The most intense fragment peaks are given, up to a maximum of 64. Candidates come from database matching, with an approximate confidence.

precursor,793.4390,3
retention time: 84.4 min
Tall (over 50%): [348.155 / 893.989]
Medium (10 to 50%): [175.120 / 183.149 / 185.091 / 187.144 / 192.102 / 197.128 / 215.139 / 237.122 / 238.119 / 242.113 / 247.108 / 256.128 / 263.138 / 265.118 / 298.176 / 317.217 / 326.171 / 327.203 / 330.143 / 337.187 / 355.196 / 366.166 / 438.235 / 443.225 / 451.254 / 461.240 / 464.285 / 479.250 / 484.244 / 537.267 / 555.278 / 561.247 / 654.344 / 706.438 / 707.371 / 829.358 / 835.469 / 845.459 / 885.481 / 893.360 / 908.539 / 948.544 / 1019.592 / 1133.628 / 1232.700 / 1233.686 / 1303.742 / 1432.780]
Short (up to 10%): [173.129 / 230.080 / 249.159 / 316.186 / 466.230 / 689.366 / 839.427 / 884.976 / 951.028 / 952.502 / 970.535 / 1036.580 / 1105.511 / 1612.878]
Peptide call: YTTLIPGTVEAVNALKNEFGLK (99%)
Modified residues: none
Monoisotopic mass: 2377.2893 Da
Share of listed intensity explained: 64%
Cleavages seen: 15 of 21
Organism: Dreissena polymorpha
Stretches of unproven order: Y1-T2, G7-V9, N17-E18, G20-K22
Labelled peaks:
  187.144 TL-CO internal
  197.128 TL-H2O internal
  215.139 TL internal
  237.122 a2
  238.119 PGT-H2O internal
  247.108 b2-H2O
  256.128 PGT internal
  265.118 b2
  298.176 TTL-H2O internal
  316.186 TTL internal
  317.217 y3
  348.155 b3-H2O
  355.196 PGTV internal
  366.166 b3
  451.254 a4
  461.240 b4-H2O
  464.285 y4
  479.250 b4
  555.278 PGTVEA internal
  689.366 y6-H2O
  707.371 y6
  835.469 y7
  845.459 y16++
  884.976 b17-NH3++
  885.481 y17-NH3++
  893.989 y17++
  948.544 y8
  1019.592 y9
  1133.628 y10
  1232.700 y11
  1303.742 y12
  1432.780 y13

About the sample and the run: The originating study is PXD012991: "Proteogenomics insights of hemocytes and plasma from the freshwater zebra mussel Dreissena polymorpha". Sample origin: Dreissena polymorpha. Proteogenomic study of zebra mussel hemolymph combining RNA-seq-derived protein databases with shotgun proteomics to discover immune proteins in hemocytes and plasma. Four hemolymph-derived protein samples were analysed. Proteins were subjected to digestion with trypsin. MS used: Q Exactive.